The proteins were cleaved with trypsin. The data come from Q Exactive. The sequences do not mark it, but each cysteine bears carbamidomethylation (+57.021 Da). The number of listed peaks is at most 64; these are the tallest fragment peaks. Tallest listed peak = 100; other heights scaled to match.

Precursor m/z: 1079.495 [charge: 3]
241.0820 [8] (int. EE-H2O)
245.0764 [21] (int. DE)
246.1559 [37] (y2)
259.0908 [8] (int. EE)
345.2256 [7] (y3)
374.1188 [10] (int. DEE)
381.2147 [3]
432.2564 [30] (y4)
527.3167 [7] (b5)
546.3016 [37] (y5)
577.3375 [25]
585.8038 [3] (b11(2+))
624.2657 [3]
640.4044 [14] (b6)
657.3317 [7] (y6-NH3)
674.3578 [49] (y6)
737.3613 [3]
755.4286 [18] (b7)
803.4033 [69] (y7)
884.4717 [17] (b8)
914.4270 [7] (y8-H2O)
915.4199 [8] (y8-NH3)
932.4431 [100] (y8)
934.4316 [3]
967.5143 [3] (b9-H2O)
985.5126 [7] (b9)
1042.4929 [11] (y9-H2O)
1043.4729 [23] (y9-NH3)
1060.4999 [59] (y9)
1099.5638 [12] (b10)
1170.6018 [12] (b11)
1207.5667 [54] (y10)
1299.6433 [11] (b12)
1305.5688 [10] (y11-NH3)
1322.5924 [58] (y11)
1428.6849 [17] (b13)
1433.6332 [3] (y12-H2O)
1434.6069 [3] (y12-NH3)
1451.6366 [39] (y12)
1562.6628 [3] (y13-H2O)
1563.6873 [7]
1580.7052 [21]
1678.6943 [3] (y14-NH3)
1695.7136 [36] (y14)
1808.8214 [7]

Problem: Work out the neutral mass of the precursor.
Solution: 3235.463 Da, obtained as 3 × (m/z − 1.00728).

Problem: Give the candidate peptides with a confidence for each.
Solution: GLIKDLDETNAEELDEEDFQEEQNSVAR
Match confidence: 0.99

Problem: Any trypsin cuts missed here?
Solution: 1, C-terminal to K4.

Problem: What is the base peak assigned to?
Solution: Peak at m/z 932.4431, assigned y8: the last 8 residues (EEQNSVAR), charge 1+.

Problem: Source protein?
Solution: Vacuolar protein sorting-associated protein 35B (VPS35B, F4I0P8), residues 461 to 488; the same sequence is also encoded elsewhere (other genes: 3).